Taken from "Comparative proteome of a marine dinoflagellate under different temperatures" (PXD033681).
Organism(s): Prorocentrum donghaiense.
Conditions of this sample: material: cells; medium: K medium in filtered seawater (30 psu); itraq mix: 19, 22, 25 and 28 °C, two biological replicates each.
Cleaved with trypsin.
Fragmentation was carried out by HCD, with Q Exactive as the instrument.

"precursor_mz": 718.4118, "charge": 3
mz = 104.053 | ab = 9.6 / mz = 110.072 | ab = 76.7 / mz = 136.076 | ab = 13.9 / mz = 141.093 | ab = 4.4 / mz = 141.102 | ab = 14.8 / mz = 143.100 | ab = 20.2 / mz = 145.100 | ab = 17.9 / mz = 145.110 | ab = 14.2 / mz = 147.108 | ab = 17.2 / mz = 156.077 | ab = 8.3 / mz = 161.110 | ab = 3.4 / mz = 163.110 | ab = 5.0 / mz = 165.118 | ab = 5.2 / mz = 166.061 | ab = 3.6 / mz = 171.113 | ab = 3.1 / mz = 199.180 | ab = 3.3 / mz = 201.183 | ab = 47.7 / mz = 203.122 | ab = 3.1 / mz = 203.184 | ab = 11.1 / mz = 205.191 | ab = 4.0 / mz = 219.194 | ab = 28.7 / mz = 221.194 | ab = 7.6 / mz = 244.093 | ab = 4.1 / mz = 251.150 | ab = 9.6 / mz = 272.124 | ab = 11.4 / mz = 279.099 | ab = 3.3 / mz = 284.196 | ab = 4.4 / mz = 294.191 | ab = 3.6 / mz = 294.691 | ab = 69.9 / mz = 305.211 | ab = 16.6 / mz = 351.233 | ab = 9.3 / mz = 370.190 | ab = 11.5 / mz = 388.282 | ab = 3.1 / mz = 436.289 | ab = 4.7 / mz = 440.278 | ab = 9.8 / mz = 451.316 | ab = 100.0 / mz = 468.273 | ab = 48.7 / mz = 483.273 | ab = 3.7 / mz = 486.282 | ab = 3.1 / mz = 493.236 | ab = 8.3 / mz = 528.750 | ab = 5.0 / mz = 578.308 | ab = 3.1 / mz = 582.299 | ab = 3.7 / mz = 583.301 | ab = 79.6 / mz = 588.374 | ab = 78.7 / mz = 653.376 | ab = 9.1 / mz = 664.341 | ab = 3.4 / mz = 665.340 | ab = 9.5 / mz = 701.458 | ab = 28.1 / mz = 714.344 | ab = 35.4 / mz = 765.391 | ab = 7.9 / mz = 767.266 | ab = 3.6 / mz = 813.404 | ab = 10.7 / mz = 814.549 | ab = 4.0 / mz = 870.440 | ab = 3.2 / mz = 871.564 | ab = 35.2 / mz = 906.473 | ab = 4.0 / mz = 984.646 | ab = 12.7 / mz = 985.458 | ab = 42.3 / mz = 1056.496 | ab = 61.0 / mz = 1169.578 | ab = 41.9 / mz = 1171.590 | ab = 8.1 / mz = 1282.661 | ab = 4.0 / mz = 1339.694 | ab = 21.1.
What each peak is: {"y1": 451.316, "b2": 583.301, "y2": 588.374, "imm(H)": 110.072, "y2^2": 294.691, "b1": 468.273, "b3": 714.344, "y5": 871.564, "y3": 701.458, "b10": 1339.694, "whole tag": 305.211, "imm(Y)": 136.076, "b4": 813.404, "a1": 440.278, "int. IH": 251.150, "imm(M)": 104.053, "y3^2": 351.233, "y5^2": 436.289, "int. ALV": 284.196, "b9": 1282.661, "y4": 814.549, "int. VA": 171.113}
Sequences that fit:
- (itraq8)-YN(deam)MVADALVGIIHK(itraq8) (0.60)
- (itraq8)-YN(deam)MVADAVLGIIHK(itraq8) (0.40)